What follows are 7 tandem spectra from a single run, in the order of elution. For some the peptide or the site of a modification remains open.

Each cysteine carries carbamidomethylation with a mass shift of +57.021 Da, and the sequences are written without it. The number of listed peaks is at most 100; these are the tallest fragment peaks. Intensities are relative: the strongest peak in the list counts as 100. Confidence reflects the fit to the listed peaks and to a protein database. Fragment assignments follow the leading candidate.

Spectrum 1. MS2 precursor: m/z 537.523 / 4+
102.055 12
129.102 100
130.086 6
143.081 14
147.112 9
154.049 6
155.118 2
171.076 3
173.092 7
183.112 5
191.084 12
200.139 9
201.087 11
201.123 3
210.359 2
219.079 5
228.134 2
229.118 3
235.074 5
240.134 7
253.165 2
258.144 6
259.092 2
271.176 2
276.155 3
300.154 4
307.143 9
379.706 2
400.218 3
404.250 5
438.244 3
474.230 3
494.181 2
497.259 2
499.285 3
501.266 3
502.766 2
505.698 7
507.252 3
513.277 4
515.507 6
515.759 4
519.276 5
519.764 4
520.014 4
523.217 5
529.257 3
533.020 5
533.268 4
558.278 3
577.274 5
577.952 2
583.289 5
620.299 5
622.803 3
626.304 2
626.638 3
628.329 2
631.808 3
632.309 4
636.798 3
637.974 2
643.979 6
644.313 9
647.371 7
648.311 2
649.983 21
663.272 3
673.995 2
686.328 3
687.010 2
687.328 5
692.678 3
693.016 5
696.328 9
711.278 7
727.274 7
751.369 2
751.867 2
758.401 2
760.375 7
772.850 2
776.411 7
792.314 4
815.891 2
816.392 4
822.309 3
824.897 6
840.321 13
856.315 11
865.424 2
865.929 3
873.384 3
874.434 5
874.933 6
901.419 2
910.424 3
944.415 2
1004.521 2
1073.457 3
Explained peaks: no ion series assigned
Candidates: unknown

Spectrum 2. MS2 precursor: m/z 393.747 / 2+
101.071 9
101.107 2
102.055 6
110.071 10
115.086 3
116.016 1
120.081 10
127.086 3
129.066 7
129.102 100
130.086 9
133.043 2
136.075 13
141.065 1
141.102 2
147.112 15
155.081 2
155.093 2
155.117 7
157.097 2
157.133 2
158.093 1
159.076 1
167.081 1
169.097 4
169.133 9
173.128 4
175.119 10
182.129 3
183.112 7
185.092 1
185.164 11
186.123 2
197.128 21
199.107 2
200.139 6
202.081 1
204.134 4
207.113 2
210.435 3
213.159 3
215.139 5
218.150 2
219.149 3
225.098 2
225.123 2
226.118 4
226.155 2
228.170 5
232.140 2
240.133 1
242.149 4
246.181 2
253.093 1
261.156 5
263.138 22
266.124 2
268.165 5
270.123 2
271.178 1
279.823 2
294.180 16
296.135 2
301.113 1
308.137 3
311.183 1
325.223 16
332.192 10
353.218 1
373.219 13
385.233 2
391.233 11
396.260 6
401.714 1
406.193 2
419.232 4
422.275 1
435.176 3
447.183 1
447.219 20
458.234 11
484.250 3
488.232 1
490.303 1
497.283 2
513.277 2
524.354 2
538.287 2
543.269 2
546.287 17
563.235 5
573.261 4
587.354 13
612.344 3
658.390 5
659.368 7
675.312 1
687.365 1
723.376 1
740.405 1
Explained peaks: no ion series assigned
Candidates: none found

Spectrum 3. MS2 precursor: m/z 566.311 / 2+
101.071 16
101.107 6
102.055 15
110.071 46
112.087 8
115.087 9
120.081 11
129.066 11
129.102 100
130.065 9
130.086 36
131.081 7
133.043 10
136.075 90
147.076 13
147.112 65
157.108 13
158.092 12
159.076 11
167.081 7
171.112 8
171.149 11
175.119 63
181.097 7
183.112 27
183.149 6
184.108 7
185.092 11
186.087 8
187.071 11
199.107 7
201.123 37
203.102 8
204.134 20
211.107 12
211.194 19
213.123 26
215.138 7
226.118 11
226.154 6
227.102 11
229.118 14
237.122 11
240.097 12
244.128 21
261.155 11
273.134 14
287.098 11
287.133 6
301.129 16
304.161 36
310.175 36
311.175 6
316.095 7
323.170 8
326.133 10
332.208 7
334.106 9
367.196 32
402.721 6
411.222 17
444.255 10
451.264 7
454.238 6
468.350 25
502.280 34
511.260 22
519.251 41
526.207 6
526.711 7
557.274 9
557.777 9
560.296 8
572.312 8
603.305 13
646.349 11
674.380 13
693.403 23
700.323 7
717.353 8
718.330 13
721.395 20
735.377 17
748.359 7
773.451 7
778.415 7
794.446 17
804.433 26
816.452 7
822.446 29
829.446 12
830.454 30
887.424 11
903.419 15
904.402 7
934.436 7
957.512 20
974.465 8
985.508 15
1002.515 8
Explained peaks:
imm. K 101.107
imm. E 102.055
imm. R-NH3 112.087
y1-H2O+ 129.102
y1-NH3+ 130.086
imm. Y 136.075
y1+ 147.112
y2+ 310.175
b8-H2O++ 402.721
y3+ 411.222
b4+ 454.238
b5+ 511.260
a7+ 693.403
b7+ 721.395
a8+ 794.446
b8-H2O+ 804.433
b8+ 822.446
a9+ 957.512
b9+ 985.508
Candidates: {"RPAEGPITYK": "80%"}

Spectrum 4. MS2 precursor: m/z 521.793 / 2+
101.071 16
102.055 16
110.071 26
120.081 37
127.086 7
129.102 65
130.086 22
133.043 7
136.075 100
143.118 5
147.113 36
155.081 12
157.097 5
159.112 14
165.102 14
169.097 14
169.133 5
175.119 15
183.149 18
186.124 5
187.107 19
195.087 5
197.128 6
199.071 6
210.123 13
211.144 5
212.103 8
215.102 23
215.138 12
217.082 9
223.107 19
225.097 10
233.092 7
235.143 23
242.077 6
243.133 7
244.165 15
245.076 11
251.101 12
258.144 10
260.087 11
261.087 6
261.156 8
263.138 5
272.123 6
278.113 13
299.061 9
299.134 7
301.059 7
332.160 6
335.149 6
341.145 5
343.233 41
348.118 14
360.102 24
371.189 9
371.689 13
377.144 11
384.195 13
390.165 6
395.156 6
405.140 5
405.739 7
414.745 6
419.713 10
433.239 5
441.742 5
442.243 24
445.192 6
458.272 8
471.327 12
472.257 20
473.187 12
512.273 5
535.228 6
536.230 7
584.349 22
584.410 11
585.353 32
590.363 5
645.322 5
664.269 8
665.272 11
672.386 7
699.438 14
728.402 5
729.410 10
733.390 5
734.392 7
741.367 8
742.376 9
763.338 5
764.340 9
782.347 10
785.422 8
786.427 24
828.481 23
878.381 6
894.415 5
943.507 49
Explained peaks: no ion series assigned
Candidates: unidentified

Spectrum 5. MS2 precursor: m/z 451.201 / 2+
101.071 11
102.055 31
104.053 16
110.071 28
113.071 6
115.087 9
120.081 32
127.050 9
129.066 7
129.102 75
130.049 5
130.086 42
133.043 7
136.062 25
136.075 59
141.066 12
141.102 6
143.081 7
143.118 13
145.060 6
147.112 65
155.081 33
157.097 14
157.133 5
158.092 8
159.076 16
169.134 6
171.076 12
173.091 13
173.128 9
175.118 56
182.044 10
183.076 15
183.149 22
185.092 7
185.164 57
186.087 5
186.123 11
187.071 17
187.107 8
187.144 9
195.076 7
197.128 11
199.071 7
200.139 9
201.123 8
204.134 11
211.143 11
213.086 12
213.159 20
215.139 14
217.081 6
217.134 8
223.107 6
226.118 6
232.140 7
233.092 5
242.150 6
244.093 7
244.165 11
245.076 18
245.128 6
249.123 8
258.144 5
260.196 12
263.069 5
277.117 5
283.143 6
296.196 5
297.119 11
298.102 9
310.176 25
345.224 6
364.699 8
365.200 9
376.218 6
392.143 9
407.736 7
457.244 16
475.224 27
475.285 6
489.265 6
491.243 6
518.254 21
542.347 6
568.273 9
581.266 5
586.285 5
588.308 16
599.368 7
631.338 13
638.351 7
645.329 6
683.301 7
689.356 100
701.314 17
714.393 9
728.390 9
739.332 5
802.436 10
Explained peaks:
a1+ 102.055
imm. F 120.081
y1-H2O+ 129.102
y1-NH3+ 130.086
imm. Y 136.075
y1+ 147.112
a2+ 173.091
b2-H2O+ 183.076
b3-H2O+ 298.102
y2+ 310.176
internal-DEF 392.143
y3+ 457.244
y4-H2O+ 568.273
y4+ 586.285
y5-H2O+ 683.301
y5+ 701.314
Candidates: {"EADEFYK": "90%"}

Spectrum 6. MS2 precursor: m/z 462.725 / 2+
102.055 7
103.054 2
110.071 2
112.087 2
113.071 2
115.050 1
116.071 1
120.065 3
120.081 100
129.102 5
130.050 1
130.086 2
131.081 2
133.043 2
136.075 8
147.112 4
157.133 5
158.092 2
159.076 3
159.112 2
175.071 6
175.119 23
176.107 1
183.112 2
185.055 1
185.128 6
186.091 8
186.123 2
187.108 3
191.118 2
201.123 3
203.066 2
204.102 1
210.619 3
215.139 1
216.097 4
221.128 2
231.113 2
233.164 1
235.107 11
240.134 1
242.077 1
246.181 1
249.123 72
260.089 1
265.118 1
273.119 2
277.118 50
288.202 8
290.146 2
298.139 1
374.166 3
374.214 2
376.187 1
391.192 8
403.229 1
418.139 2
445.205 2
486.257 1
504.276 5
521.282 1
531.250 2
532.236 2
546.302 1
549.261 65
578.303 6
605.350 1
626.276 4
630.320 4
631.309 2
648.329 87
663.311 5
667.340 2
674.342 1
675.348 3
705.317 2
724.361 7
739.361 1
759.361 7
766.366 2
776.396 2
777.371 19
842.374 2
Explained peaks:
imm. E 102.055
imm. R-NH3 112.087
imm. F 120.081
internal-SA-CO 131.081
y1-NH3+ 158.092
internal-SA 159.076
internal-VS-CO 159.112
y1+ 175.119
internal-VS 187.108
a2+ 249.123
y2-NH3+ 273.119
b2+ 277.118
y2+ 290.146
y3-NH3+ 374.166
b3+ 376.187
y3+ 391.192
b4-H2O+ 445.205
y5-H2O+ 531.250
y5-NH3+ 532.236
y5+ 549.261
y6-H2O+ 630.320
y6-NH3+ 631.309
y6+ 648.329
y7-H2O+ 759.361
y7+ 777.371
Candidates: {"FEVSATDR": "85%"}

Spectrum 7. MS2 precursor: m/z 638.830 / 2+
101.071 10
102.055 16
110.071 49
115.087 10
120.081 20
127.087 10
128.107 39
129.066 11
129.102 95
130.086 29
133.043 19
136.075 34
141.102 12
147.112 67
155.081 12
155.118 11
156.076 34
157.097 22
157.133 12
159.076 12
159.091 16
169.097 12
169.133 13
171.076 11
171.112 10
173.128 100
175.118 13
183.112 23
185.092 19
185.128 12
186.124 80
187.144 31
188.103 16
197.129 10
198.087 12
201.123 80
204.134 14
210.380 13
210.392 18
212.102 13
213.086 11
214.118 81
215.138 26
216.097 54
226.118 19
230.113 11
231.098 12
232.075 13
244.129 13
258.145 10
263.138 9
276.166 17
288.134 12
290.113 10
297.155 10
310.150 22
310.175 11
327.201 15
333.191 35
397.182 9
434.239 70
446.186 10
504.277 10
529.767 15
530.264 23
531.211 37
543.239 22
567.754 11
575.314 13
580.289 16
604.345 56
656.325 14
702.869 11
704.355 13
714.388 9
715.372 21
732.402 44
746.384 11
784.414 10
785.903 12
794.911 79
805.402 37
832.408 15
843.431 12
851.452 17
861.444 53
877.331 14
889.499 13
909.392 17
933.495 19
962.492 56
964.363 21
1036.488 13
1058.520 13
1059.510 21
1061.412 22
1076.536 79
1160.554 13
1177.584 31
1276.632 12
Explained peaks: no ion series assigned
Candidates: unassigned
Several fragments fit a peptide of similar m/z: NVIPSKDDIKTEAVETR [z=3] - y1+ 175.118, b2+ 214.118, y2+ 276.166, b3+ 327.201, y4+ 504.277, y5+ 575.314, y6+ 704.355, y7+ 805.402, y8+ 933.495, y11+ 1276.632

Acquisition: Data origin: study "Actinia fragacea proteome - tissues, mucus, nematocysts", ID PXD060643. Source organism: Actinia fragacea. Experimental condition: extract: SDT buffer protein extract, trypsin digest. Digestion enzyme: trypsin. Instrument: Q Exactive HF.